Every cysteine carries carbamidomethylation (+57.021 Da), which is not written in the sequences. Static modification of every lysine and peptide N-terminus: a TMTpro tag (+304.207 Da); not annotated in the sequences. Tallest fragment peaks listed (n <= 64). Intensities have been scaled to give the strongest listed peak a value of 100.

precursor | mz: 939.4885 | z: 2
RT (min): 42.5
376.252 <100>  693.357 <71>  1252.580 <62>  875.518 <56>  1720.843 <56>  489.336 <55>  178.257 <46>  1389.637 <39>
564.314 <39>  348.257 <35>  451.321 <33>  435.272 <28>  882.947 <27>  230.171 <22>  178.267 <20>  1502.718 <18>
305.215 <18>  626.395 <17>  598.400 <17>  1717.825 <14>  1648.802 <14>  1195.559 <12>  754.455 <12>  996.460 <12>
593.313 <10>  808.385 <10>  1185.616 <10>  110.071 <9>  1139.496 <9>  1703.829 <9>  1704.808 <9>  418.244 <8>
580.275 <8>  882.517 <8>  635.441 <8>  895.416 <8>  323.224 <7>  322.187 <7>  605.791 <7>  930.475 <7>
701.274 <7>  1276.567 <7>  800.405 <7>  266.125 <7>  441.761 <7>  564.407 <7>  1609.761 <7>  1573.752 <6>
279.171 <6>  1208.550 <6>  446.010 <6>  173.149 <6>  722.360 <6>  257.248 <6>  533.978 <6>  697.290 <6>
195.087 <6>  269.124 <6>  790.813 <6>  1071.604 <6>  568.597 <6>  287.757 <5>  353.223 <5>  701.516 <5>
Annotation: 110.071 immonium H | 195.087 int(HG) | 266.125 int(HGA) | 279.171 y2 | 305.215 whole tag | 348.257 a1 | 376.252 b1 | 418.244 y3-NH3 | 435.272 y3 | 489.336 b2 | 564.314 y4 | 593.313 b9++ | 598.400 a3 | 626.395 b3 | 693.357 y5 | 722.360 b11++ | 754.455 b5 | 800.405 b12++ | 808.385 y6 | 882.517 b6 | 895.416 y7 | 930.475 precursor-H2O++ | 996.460 y8 | 1185.616 b9 | 1195.559 y10 | 1252.580 y11 | 1389.637 y12 | 1502.718 y13
Best candidate: ALHGAQTSDEERFL
Confidence in the match: 99%
Next best: none
Precursor error: +1.1 ppm
Matched intensity: 58%
Bond coverage: 12 of 13
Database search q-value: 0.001
Organism: Mus musculus
Peptide ends: one end was not made by the enzyme
Order not fixed by the main ion series: F13-L14

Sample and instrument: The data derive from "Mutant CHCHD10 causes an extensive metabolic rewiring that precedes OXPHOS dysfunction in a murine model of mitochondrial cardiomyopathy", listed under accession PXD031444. Sample from Mus musculus. The sample: material: heart. Proteolytic enzyme: trypsin. Mass spectrometer Orbitrap Fusion Lumos, fragmentation HCD.